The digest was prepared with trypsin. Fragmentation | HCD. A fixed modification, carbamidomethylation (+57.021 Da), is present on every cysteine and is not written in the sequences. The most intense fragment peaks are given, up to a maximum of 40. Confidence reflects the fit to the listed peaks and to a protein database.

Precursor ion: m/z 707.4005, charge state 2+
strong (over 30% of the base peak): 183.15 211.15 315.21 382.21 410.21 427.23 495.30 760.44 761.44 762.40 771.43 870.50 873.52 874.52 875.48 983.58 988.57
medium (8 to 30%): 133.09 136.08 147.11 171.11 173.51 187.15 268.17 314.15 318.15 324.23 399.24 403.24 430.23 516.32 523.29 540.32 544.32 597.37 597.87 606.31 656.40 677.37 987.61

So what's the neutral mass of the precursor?
1412.786 Da, from (m/z − 1.00728) × 2.

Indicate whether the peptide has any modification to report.
The answer is no.

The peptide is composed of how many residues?
It has 13 residues.

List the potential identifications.
YGPLLVDIIDPAK [90%]

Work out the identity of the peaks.
Imm-Y	136.08
y1	147.11
internal GPL	268.17
y3	315.21
b3	318.15
internal PLL	324.23
y4	430.23
a5	516.32
b5	544.32
y11(2+)	597.37
y11(2+) isotope	597.87
y6	656.40
y7	771.43
y8	870.50
y9	983.58

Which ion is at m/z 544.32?
The signal at m/z 544.32 corresponds to b5, namely the first 5 residues (YGPLL), charge 1+.

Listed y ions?
y1, y3, y4, y6, y7, y8, y9 and y11.